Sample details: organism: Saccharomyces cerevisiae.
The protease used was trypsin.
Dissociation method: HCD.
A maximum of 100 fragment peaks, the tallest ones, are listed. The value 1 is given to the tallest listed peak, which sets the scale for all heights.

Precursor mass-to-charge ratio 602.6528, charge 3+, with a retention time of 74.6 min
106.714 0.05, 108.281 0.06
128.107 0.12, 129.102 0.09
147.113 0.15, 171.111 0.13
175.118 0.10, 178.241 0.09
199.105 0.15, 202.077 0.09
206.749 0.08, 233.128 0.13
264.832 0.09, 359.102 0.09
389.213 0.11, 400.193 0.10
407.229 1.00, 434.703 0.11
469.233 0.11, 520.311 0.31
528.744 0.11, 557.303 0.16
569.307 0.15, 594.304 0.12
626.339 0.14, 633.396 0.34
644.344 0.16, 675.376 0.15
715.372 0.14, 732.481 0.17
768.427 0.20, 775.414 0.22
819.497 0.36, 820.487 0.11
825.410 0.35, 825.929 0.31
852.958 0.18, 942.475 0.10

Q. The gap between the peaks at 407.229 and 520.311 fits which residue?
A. That is a gap of 113.082, so it matches leucine or isoleucine (L/I) (residue mass 113.084).

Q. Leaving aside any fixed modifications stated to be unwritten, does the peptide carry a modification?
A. No reportable modification.

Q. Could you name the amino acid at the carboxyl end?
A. K, that is, lysine.

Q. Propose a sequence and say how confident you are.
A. TPYVHSNSTSVILPYK (0.99)

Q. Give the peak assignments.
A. {"147.113": "y1", "407.229": "y3", "520.311": "y4", "633.396": "y5", "819.497": "y7", "852.958": "y15 2+", "199.105": "b2", "400.193": "b7 2+", "129.102": "y1-H2O", "434.703": "b8-H2O 2+", "528.744": "b10-H2O 2+", "171.111": "a2"}

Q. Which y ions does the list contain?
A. y1, y3, y4, y5, y7 and y15.

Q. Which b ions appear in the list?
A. b2 and b7.

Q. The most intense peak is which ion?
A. It is y3 at m/z 407.229: the last 3 residues (PYK), charge 1+.